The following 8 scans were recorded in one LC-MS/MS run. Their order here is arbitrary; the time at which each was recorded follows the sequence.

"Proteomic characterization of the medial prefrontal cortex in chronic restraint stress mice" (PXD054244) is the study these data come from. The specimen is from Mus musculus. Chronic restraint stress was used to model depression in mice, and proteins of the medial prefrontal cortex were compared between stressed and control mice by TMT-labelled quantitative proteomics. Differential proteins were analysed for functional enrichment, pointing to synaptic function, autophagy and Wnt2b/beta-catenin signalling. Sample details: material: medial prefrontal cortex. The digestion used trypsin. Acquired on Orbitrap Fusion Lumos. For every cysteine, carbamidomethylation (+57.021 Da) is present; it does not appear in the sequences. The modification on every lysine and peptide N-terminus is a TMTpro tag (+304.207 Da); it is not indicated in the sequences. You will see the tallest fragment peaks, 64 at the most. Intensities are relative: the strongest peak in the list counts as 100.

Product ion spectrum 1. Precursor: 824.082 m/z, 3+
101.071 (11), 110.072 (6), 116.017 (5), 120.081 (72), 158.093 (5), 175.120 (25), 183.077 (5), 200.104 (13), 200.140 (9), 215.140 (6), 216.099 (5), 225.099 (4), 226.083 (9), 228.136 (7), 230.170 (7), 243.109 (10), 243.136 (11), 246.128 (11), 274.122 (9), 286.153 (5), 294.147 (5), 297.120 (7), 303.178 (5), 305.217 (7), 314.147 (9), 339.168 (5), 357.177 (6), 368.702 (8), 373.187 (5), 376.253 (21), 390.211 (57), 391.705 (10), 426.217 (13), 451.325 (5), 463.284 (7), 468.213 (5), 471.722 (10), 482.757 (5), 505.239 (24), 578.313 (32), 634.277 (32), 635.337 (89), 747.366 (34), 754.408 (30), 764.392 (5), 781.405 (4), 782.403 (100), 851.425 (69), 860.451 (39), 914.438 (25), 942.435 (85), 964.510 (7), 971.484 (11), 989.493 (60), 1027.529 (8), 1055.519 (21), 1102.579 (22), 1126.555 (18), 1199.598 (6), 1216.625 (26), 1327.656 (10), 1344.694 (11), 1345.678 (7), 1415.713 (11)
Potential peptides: {"ASDGFCIAQNIELIEDSQR": "almost certain, 99%"}
Peak assignments:
175.120: y1
303.178: y2
390.211: y3
505.239: y4
634.277: y5
747.366: y6
860.451: y7
989.493: y8
1102.579: y9
1216.625: y10
1415.713: y12
376.253: b1
463.284: b2
578.313: b3
635.337: b4
782.403: b5
942.435: b6
1055.519: b7
1126.555: b8
158.093: y1-NH3
286.153: y2-NH3
373.187: y3-NH3
971.484: y8-H2O
1199.598: y10-NH3
1327.656: y11-NH3
764.392: b5-H2O
754.408: a5
914.438: a6
1027.529: a7
200.104: int. AQ
200.140: int. NI-CO
215.140: int. IE-CO
216.099: int. SQ
228.136: int. NI
243.109: int. QN
243.136: int. IE
246.128: int. CI-CO
274.122: int. CI
314.147: int. AQN
339.168: int. NIE-H2O
357.177: int. NIE
101.071: imm Q
120.081: imm F
305.217: whole tag
Eluted at 53.5 min

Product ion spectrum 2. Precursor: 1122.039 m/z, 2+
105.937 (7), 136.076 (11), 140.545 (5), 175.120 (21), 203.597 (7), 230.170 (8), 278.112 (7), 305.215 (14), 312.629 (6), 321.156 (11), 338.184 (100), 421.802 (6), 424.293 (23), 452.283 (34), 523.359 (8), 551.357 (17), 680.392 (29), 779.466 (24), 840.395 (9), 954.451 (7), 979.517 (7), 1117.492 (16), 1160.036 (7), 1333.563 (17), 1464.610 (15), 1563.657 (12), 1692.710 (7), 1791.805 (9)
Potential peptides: {"FVEVMSEYNATQSDYR": "almost certain, 99%"}
Peak assignments:
175.120: y1
338.184: y2
840.395: y7
1117.492: y9
1333.563: y11
1464.610: y12
1563.657: y13
1692.710: y14
1791.805: y15
452.283: b1
551.357: b2
680.392: b3
779.466: b4
321.156: y2-NH3
979.517: b6-H2O
424.293: a1
523.359: a2
136.076: imm Y
305.215: whole tag
Eluted at 48.2 min

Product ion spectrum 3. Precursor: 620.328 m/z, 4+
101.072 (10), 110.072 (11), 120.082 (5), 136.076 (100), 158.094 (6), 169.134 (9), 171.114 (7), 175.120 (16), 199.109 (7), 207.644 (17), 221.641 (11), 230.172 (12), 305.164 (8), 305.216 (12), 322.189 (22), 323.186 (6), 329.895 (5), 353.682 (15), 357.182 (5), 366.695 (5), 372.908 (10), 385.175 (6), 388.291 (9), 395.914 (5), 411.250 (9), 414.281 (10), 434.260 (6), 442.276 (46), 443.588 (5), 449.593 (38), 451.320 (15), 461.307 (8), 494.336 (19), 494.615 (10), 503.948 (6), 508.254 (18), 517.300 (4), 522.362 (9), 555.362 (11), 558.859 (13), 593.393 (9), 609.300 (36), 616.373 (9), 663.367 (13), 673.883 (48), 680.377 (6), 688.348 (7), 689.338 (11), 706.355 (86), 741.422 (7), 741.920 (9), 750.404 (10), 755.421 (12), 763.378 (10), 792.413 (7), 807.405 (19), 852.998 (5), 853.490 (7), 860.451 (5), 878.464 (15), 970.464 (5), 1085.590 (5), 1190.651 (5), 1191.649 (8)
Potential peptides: {"HIKENDYYTPTGEFR": "almost certain, 99%"}
Peak assignments:
175.120: y1
322.189: y2
508.254: y4
609.300: y5
706.355: y6
353.682: y6^2+
807.405: y7
970.464: y8
442.276: b1
221.641: b1^2+
555.362: b2
494.336: b3^2+
329.895: b3^3+
558.859: b4^2+
372.908: b4^3+
158.094: y1-NH3
305.164: y2-NH3
688.348: y6-H2O
878.464: b9-NH3^2+
414.281: a1
171.114: int. TP-CO
199.109: int. TP
357.182: int. TPTG
385.175: int. PTGE
110.072: imm H
120.082: imm F
136.076: imm Y
305.216: whole tag
Eluted at 30.1 min

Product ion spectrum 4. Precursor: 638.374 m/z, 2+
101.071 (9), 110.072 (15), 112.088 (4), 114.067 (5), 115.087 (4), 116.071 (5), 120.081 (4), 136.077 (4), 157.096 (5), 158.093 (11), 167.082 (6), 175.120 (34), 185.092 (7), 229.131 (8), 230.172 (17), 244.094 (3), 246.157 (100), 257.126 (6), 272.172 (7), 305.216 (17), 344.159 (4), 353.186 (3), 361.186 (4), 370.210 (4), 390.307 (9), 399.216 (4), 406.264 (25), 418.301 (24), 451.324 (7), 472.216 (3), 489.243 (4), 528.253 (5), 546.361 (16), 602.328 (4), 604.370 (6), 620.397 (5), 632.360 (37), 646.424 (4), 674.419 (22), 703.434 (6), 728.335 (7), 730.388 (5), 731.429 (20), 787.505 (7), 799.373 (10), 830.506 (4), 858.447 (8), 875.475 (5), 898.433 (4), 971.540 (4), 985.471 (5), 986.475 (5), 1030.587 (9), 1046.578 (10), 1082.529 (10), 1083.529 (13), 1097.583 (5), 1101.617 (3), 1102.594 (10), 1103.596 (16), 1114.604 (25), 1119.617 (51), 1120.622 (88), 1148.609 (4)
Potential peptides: {"LQQIQDAR": "almost certain, 99%"}
Peak assignments:
175.120: y1
246.157: y2
361.186: y3
489.243: y4
602.328: y5
730.388: y6
858.447: y7
418.301: b1
546.361: b2
674.419: b3
787.505: b4
1030.587: b6
158.093: y1-NH3
229.131: y2-NH3
344.159: y3-NH3
472.216: y4-NH3
390.307: a1
646.424: a3
370.210: int. QQI
101.071: imm Q
112.088: imm R-NH3
305.216: whole tag
Apparently also in the isolation window: TPEVVPSVAAEESHR/3 at m/z 638.01, with y4 528.253, b3 632.360, y6 728.335, b4 731.429, y7 799.373, y9 985.471, y10 1082.529
Eluted at 28.5 min

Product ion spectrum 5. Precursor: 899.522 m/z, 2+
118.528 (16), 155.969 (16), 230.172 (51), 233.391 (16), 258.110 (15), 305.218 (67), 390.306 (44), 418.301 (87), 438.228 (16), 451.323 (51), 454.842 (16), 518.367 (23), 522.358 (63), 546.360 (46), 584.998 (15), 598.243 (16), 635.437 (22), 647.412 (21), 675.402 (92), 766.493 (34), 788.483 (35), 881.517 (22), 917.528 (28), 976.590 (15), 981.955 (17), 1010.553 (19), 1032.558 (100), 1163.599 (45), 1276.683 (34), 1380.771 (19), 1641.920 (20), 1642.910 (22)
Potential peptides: {"IQELEDMLAK": "almost certain, 99%"}
Peak assignments:
451.323: y1
522.358: y2
635.437: y3
766.493: y4
881.517: y5
1010.553: y6
418.301: b1
546.360: b2
675.402: b3
788.483: b4
917.528: b5
1032.558: b6
1163.599: b7
1276.683: b8
390.306: a1
518.367: a2
647.412: a3
258.110: int. QE
305.218: whole tag
Eluted at 56.9 min

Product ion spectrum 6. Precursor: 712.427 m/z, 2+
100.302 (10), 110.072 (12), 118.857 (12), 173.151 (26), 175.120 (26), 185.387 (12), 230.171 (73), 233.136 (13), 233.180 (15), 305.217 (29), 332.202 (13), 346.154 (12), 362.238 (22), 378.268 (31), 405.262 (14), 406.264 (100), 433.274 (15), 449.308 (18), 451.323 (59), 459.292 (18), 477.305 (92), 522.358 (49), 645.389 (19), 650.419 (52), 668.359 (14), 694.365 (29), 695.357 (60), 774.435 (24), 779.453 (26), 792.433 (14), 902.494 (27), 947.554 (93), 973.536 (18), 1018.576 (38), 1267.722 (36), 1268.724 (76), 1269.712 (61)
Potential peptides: {"TAPAEGAAK": "almost certain, 99%"}
Peak assignments:
451.323: y1
522.358: y2
650.419: y4
779.453: y5
947.554: y7
1018.576: y8
406.264: b1
477.305: b2
645.389: b4
774.435: b5
902.494: b7
973.536: b8
459.292: b2-H2O
378.268: a1
449.308: a2
305.217: whole tag
Eluted at 21.9 min

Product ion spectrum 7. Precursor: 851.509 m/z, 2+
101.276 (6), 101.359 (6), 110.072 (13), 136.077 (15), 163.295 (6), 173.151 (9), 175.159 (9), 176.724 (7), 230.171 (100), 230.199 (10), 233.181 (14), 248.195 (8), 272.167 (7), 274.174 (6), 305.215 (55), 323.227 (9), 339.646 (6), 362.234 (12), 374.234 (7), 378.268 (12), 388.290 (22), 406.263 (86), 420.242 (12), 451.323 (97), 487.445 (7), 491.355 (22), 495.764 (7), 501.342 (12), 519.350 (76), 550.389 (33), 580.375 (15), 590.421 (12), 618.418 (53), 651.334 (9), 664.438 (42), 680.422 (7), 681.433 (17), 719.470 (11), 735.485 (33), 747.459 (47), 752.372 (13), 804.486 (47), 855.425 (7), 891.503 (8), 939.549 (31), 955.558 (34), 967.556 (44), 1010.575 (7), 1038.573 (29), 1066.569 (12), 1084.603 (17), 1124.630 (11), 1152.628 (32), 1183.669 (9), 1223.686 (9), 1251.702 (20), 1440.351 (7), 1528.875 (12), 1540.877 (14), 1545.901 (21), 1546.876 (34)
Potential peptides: {"TIVEGYANVK": "almost certain, 99%"}
Peak assignments:
451.323: y1
550.389: y2
664.438: y3
955.558: y6
1084.603: y7
1183.669: y8
406.263: b1
519.350: b2
618.418: b3
747.459: b4
804.486: b5
967.556: b6
1038.573: b7
1152.628: b8
1251.702: b9
501.342: b2-H2O
378.268: a1
491.355: a2
590.421: a3
719.470: a4
939.549: a6
1124.630: a8
136.077: imm Y
305.215: whole tag
Eluted at 36.5 min

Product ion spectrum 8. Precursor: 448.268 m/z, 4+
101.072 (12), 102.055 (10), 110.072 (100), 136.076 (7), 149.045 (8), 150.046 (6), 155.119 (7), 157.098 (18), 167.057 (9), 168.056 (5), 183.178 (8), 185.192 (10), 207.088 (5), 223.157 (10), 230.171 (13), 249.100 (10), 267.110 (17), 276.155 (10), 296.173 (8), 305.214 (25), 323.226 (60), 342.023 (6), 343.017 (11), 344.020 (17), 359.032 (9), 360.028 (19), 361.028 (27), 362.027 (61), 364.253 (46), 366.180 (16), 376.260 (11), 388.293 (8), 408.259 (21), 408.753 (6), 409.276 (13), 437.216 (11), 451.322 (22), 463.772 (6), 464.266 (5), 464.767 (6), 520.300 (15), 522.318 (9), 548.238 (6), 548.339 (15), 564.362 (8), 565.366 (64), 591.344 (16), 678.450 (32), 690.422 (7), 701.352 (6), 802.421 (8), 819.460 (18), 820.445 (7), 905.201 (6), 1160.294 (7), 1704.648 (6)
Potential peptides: {"GVSQAVEHINK": "almost certain, 99%"}
Peak assignments:
451.322: y1
565.366: y2
678.450: y3
408.259: y4^2+
522.318: y6^2+
548.339: b3
463.772: y5-H2O^2+
464.266: y5-NH3^2+
366.180: int. VEH
437.216: int. AVEH
101.072: imm Q
102.055: imm E
110.072: imm H
305.214: whole tag
464.767: y5-NH3^2+ M+1
Eluted at 22.8 min